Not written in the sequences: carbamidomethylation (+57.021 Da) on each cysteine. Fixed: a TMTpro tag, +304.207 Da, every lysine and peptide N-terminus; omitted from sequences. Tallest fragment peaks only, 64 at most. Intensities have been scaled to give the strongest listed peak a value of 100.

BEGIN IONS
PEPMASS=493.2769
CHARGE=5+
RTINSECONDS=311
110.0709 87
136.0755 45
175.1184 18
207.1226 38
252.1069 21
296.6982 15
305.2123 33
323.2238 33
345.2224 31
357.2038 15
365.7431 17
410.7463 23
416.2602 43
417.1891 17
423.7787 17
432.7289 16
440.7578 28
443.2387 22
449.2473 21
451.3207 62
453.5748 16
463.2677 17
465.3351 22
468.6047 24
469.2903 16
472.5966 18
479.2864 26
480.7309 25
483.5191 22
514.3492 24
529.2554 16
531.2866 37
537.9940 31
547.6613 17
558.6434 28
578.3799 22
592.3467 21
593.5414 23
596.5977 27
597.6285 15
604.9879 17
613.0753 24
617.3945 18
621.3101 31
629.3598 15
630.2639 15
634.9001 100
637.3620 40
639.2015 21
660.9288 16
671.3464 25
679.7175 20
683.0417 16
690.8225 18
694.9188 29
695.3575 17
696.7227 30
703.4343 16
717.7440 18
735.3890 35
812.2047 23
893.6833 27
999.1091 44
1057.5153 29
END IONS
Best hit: LSALRPIVNHPHYEDAGLR - 0.90
PTMs: only the fixed ones; Molecular formula: C104[13C]7H177N31[15N]2O30; Precursor error: -1.4 ppm; Bonds covered: 7 of 18; Protein: Protein C-mannosyl-transferase DPY19L1 (DPY19L1, Q2PZI1); Species: Homo sapiens; Observed mass: 2461.348 Da
Explained peaks:
mz,ion
110.07,imm. H
136.08,imm. Y
175.12,y_1
305.21,whole tag
345.22,y_3
416.26,y_4
469.29,b_10 3+
480.73,y_8 2+
529.26,y_9 2+
531.29,y_5
634.90,b_9 2+
683.04,b_15 3+
694.92,b_10-NH3 2+
703.43,b_10 2+
1057.52,y_9

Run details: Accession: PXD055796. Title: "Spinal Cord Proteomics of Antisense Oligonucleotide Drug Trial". The sample under study is from Homo sapiens. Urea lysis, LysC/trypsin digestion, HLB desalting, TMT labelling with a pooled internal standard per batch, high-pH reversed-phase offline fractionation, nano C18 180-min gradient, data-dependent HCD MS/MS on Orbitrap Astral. Experimental condition: run type: fraction series; material: spinal cord tissue; extract: high-pH reversed-phase peptide fraction; fraction: 23. enzyme=trypsin. Acquired on Orbitrap Astral with HCD.